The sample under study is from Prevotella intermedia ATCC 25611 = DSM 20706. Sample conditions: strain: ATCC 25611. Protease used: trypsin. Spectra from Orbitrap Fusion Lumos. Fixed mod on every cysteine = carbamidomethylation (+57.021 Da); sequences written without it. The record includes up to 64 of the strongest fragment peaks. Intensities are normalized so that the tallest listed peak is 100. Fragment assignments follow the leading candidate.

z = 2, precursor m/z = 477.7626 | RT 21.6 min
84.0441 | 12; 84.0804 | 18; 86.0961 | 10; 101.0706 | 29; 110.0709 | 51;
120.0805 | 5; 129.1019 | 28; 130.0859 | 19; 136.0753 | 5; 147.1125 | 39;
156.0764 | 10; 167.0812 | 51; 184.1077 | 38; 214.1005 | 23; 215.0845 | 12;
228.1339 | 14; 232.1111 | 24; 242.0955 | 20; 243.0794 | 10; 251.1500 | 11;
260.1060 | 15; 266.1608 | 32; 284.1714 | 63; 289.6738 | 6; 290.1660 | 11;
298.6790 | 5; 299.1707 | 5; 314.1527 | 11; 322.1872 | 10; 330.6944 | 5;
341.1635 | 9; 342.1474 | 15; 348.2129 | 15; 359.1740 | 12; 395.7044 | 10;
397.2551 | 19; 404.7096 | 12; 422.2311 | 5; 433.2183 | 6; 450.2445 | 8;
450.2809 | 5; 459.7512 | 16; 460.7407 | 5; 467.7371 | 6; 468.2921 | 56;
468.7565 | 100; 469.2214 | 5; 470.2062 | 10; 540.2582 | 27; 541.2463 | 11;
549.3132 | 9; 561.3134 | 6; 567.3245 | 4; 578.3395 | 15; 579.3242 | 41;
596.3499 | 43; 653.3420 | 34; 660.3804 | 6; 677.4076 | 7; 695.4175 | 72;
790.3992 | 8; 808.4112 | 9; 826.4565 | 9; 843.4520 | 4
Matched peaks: 147.1125: y1 | 284.1714: y2 | 397.2551: y3 | 468.2921: y4 | 596.3499: y5 | 298.6790: y5²⁺ | 695.4175: y6 | 348.2129: y6²⁺ | 826.4565: y7 | 260.1060: b2 | 359.1740: b3 | 808.4112: b7 | 404.7096: b7²⁺ | 129.1019: y1-H2O | 130.0859: y1-NH3 | 266.1608: y2-H2O | 450.2809: y4-H2O | 579.3242: y5-NH3 | 290.1660: y5-NH3²⁺ | 242.0955: b2-H2O | 243.0794: b2-NH3 | 341.1635: b3-H2O | 342.1474: b3-NH3 | 469.2214: b4-H2O | 470.2062: b4-NH3 | 540.2582: b5-H2O | 541.2463: b5-NH3 | 653.3420: b6-H2O | 790.3992: b7-H2O | 395.7044: b7-H2O²⁺ | 101.0706: a1 | 232.1111: a2 | 468.7565: prec-H2O²⁺ | 228.1339: int VQ | 251.1500: int LH | 299.1707: int VQA | 322.1872: int ALH | 450.2445: int QALH | 84.0441: immonium Q-NH3 | 84.0804: immonium K-NH3 | 86.0961: immonium L/I | 110.0709: immonium H
Top candidate: QMVQALHK
Confidence: 99%
Could also be: n/a
PTMs: none | Order taken from the database: none